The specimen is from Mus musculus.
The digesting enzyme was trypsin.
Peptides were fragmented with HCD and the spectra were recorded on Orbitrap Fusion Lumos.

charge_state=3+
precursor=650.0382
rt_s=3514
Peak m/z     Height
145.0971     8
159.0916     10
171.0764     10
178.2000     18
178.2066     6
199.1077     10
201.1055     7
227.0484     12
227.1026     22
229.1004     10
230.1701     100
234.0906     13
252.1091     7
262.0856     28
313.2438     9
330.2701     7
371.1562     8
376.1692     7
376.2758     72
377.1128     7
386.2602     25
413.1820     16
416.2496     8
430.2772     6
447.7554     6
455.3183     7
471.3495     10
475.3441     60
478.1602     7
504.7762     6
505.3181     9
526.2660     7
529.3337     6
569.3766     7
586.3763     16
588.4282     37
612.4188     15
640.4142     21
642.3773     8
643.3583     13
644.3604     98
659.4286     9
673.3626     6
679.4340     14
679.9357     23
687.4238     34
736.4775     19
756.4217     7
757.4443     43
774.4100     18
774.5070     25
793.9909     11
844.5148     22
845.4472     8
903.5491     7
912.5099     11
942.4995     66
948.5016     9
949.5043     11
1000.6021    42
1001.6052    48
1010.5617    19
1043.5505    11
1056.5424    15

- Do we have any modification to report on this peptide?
  Yes, it carries carbamidomethylation on C2, a TMT 6/10/11-plex tag on K6 and a TMT 6/10/11-plex tag on K12.

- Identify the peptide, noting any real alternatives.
  TC(cam)TDIK(tmt)PEWLVK(tmt) (confidence 0.99)

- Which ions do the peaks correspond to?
  230.1701 -> whole tag, 644.3604 -> precursor-NH3+++, 376.2758 -> y1, 475.3441 -> y2, 1001.6052 -> y6 13C, 1000.6021 -> y6, 588.4282 -> y3, 687.4238 -> int(TDIK(tmt)), 262.0856 -> b2, 774.5070 -> y4, 679.9357 -> y7++ 13C, 413.1820 -> int(PEW), 586.3763 -> int(DIK(tmt)), 679.4340 -> y7++, 234.0906 -> a2, 949.5043 -> b6 13C, 159.0916 -> imm W, 948.5016 -> b6, 903.5491 -> y5, 478.1602 -> b4, 526.2660 -> int(PEWL), 377.1128 -> int(C(cam)TD)

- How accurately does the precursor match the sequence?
  A theoretical m/z of 650.0374 puts the error at +1.2 ppm.

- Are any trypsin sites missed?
  Missed cleavages: none.

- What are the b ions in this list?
  b2, b4 and b6.